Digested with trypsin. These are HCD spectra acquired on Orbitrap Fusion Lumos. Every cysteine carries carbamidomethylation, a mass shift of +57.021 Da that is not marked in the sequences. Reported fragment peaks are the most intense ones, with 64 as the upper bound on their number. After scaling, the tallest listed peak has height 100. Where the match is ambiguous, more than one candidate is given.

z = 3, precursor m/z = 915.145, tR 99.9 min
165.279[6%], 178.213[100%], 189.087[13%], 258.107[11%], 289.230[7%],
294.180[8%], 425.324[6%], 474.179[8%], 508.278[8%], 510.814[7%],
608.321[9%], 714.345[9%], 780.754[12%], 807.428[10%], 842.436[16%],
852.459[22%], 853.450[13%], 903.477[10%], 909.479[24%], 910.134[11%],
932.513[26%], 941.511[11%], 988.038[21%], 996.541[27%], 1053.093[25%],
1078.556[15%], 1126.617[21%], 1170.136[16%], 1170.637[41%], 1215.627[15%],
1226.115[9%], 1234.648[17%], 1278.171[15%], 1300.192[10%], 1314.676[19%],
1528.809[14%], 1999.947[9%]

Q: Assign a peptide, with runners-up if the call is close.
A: STSESFIQHIVSLVHHVKEQYFK 99%

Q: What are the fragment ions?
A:
- y2, 294.180
- y5, 714.345
- y6, 842.436
- y7, 941.511
- y8, 1078.556
- y9, 1215.627
- y9++, 608.321
- y10, 1314.676
- y13++, 807.428
- y15++, 932.513
- y16++, 996.541
- y17++, 1053.093
- y18++, 1126.617
- y19++, 1170.136
- y20++, 1234.648
- y21++, 1278.171
- b2, 189.087
- b14, 1528.809
- y16-NH3++, 988.038
- b3-H2O, 258.107
- b5-H2O, 474.179
- precursor-NH3+++, 909.479
- y19++ iso1, 1170.637

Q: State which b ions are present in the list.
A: b2 and b14.

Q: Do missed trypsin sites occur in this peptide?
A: Cleavage did not occur after K18; the total is 1.